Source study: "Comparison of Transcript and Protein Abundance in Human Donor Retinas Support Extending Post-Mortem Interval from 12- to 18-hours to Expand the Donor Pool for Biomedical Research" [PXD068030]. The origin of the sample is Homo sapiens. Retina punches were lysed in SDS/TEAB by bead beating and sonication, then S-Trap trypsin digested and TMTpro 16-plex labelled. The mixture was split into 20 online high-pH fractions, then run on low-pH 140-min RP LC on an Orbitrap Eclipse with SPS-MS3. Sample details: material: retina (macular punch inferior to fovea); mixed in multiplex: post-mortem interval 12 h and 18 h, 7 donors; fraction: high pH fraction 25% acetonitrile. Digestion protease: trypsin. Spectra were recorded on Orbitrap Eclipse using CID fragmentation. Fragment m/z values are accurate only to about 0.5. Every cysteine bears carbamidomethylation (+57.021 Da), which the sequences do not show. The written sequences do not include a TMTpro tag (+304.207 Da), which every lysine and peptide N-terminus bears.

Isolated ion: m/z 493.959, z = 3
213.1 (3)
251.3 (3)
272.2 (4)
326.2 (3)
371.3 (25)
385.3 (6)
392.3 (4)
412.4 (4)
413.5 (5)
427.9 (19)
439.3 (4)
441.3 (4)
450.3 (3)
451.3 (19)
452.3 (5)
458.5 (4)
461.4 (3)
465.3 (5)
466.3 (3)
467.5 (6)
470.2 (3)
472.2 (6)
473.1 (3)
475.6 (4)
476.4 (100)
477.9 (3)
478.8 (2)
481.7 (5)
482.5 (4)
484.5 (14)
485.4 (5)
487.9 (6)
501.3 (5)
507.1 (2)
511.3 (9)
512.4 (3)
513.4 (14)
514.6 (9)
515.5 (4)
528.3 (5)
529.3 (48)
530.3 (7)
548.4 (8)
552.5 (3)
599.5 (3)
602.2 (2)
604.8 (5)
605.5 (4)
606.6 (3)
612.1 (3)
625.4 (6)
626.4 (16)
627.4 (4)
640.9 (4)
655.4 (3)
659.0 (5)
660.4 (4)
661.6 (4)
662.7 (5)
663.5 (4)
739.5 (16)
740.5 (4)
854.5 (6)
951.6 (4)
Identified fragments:
- y2, 272.2
- b4^2, 371.3
- y3, 385.3
- b1, 392.3
- y7^2 or b5^2, 427.9
- y8^2, 476.4
- b6^2, 484.5
- a2, 501.3
- b2-18, 511.3
- b2-18 13C, 512.4
- y4, 513.4
- b2, 529.3
- b2 13C, 530.3
- b7^2, 548.4
- b3 or y5, 626.4
- y6, 739.5
- y6 13C, 740.5
- y8, 951.6
First choice: SHPDLLQLPR
Est. probability: 99%
Modified residues: only the fixed ones | Molecular formula: C60[13C]7H111N17[15N]2O18 | Calculated mass: 1478.8530 Da | Bond coverage: 6 of 9 | From protein: Inverted formin-2 (INF2, Q27J81) | Protein positions: 811-820 | Neutral mass: 1478.855 Da